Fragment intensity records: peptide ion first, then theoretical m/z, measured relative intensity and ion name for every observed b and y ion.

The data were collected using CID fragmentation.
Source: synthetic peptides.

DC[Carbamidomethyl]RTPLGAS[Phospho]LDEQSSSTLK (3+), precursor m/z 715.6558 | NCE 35
260.197,4 = y2
268.158,2 = y5++
276.065,2 = b2
315.637,2 = b5++
361.245,6 = y3
372.179,3 = b6++
375.703,3 = y7++
400.690,3 = b7++
432.166,7 = b3
436.208,11 = b8++
440.225,7 = y8++
448.277,12 = y4
497.738,7 = y9++
519.707,6 = b9++
533.214,19 = b4
535.309,20 = y5
554.280,7 = y10++
576.249,9 = b10++
622.341,100 = y6
630.266,15 = b5
633.763,29 = b11++
637.779,7 = y11++
673.298,9 = y12++
698.284,43 = b12++
701.809,28 = y13++
743.350,26 = b6
750.399,23 = y7
758.351,8 = y14++
762.313,16 = b13++
800.372,14 = b7
805.829,8 = b14++
806.877,22 = y15++
849.345,5 = b15++
857.401,13 = y16++
871.409,12 = b8
879.442,25 = y8
892.862,4 = b16++
935.451,6 = y17++
943.385,4 = b17++
994.469,34 = y9
999.927,8 = b18++
1015.467,7 = y18++
1107.553,3 = y10
1266.518,2 = b11
1274.551,1 = y11

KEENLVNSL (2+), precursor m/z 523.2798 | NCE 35
219.134,36 = y2
333.177,48 = y3
357.195,5 = b6++
387.187,5 = b3
414.217,21 = b7++
432.245,23 = y4
457.733,89 = b8++
501.230,28 = b4
545.329,8 = y5
614.314,44 = b5
659.372,7 = y6
713.383,100 = b6
788.415,3 = y7
827.426,54 = b7
914.458,33 = b8

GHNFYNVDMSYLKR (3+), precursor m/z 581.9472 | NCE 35
175.119,3 = y1
195.088,9 = b2
290.184,2 = y4++
303.214,2 = y2
309.131,3 = b3
333.700,3 = y5++
399.221,20 = y6++
416.298,7 = y3
456.199,3 = b4
456.734,9 = y7++
474.204,2 = b8++
506.268,4 = y8++
539.724,1 = b9++
563.290,16 = y9++
619.262,3 = b5
644.821,16 = y10++
664.772,1 = b11++
666.393,18 = y5
718.356,31 = y11++
733.305,11 = b6
775.377,100 = y12++
785.361,1 = b13++
797.434,12 = y6
832.374,3 = b7
843.906,2 = y13++
912.461,17 = y7
947.401,9 = b8
1011.529,2 = y8
1125.572,2 = y9

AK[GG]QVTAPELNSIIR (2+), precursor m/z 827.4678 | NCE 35
288.203,1 = y2
314.182,5 = b2
442.241,8 = b3
470.248,2 = b8++
488.319,3 = y4
541.309,11 = b4
557.317,2 = y10++
602.362,5 = y5
606.851,1 = y11++
642.357,11 = b5
713.394,38 = b6
715.446,5 = y6
791.949,3 = y13++
810.447,5 = b7
844.489,1 = y7
939.489,2 = b8
941.541,100 = y8
1012.579,32 = y9
1052.573,2 = b9
1113.626,42 = y10
1166.616,2 = b10
1212.695,17 = y11
1340.753,17 = y12
1366.733,1 = b12
1479.817,3 = b13

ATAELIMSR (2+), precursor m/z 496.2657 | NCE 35
173.092,2 = b2
175.119,9 = y1
244.129,1 = b3
262.151,8 = y2
373.172,4 = b4
374.705,4 = y6++
393.191,14 = y3
410.223,10 = y7++
460.747,5 = y8++
486.256,100 = b5
506.276,19 = y4
599.340,7 = b6
619.360,12 = y5
730.380,5 = b7
748.402,5 = y6
817.412,5 = b8
819.439,9 = y7

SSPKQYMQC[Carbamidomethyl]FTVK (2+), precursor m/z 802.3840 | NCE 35
347.229,4 = y3
475.724,2 = b8++
494.297,2 = y4
528.278,5 = b5
602.778,1 = y9++
654.328,5 = y5
666.826,2 = y10++
679.797,2 = b11++
691.341,3 = b6
715.352,100 = y11++
729.331,1 = b12++
758.868,5 = y12++
782.387,5 = y6
822.381,2 = b7
913.427,9 = y7
950.440,1 = b8
1076.490,17 = y8
1204.549,20 = y9
1257.539,2 = b10
1332.644,2 = y10
1358.587,1 = b11
1429.697,1 = y11
1457.655,3 = b12

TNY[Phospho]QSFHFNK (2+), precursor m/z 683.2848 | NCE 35
216.098,3 = b2
261.156,2 = y2
390.195,2 = y6++
408.224,6 = y3
454.225,2 = y7++
459.128,6 = b3
479.676,2 = b7++
545.283,9 = y4
553.211,4 = b8++
575.740,12 = y8++
587.186,4 = b4
610.232,6 = b9++
632.761,5 = y9++
674.218,100 = b5
692.352,3 = y5
779.383,13 = y6
821.287,1 = b6
907.442,6 = y7
958.345,7 = b7
1105.414,5 = b8
1150.472,7 = y8
1219.457,6 = b9

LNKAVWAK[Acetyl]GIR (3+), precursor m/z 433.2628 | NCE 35
175.119,7 = y1
228.134,9 = b2
258.169,16 = y4++
263.671,2 = b5++
288.203,9 = y2
293.687,26 = y5++
345.224,92 = y3
356.229,4 = b3
356.711,30 = b6++
386.727,100 = y6++
392.229,29 = b7++
427.266,8 = b4
471.780,3 = y8++
477.282,32 = b8++
505.793,8 = b9++
515.330,57 = y4
526.335,38 = b5
535.827,43 = y9++
562.335,4 = b10++
586.367,49 = y5
592.849,47 = y10++
712.414,11 = b6
772.446,6 = y6
783.451,7 = b7

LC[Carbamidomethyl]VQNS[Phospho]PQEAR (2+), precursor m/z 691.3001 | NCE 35
246.156,47 = y2
274.122,51 = b2
300.659,1 = y5++
373.190,35 = b3
375.199,24 = y3
384.158,1 = y6++
441.179,1 = y7++
501.249,26 = b4
503.257,7 = y4
505.209,7 = y8++
554.743,33 = y9++
600.310,100 = y5
615.292,27 = b5
634.758,44 = y10++
767.308,48 = y6
782.290,4 = b6
879.343,1 = b7
881.351,63 = y7
1007.402,9 = b8
1009.410,9 = y8
1108.478,60 = y9
1136.444,17 = b9
1207.481,16 = b10

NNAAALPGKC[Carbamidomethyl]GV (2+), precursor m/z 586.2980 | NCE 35
229.093,4 = b2
300.130,9 = b3
335.138,4 = y3
371.167,6 = b4
442.204,9 = b5
463.233,1 = y4
499.248,2 = b10++
520.255,4 = y5
527.759,8 = b11++
529.277,1 = y11++
555.289,33 = b6
617.308,100 = y6
730.392,18 = y7
801.429,14 = y8
837.458,3 = b9
872.466,10 = y9
943.503,4 = y10
997.488,2 = b10

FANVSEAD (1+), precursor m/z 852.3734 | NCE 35
333.156,8 = b3
334.124,2 = y3
421.157,2 = y4
432.224,22 = b4
519.256,13 = b5
520.225,6 = y5
634.268,18 = y6
648.299,65 = b6
705.305,5 = y7
719.336,100 = b7

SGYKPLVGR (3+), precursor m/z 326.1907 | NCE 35
145.061,19 = b2
166.108,8 = y3++
175.119,4 = y1
232.140,52 = y2
267.140,2 = b5++
271.176,6 = y5++
308.124,3 = b3
331.209,50 = y3
335.224,12 = y6++
373.216,8 = b7++
416.756,100 = y7++
436.219,2 = b4
444.293,3 = y4
445.266,80 = y8++
533.272,3 = b5
541.346,28 = y5
646.356,14 = b6

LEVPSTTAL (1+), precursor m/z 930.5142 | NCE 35
342.202,2 = b3
492.266,1 = y5
526.287,2 = b5
589.319,100 = y6
627.335,6 = b6
688.388,20 = y7
728.383,17 = b7
799.420,43 = b8
817.430,5 = y8

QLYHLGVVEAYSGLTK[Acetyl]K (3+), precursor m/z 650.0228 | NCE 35
242.150,2 = b2
317.218,15 = y2
338.205,4 = y6++
356.692,1 = b6++
405.213,1 = b3
406.227,5 = b7++
418.266,42 = y3
419.737,20 = y7++
455.761,20 = b8++
519.777,6 = y9++
520.282,26 = b9++
531.350,19 = y4
542.272,11 = b4
555.801,63 = b10++
569.311,16 = y10++
588.372,100 = y5
618.845,5 = y11++
637.332,77 = b11++
675.404,87 = y6
680.848,32 = b12++
703.898,3 = y13++
709.359,17 = b13++
712.378,3 = b6
765.901,46 = b14++
772.428,3 = y14++
811.446,14 = b7
816.425,23 = b15++
838.467,62 = y7
853.959,10 = y15++
901.478,44 = b16++
909.504,23 = y8
910.515,26 = b8
1038.547,15 = y9
1039.557,14 = b9
1110.594,13 = b10
1137.615,3 = y10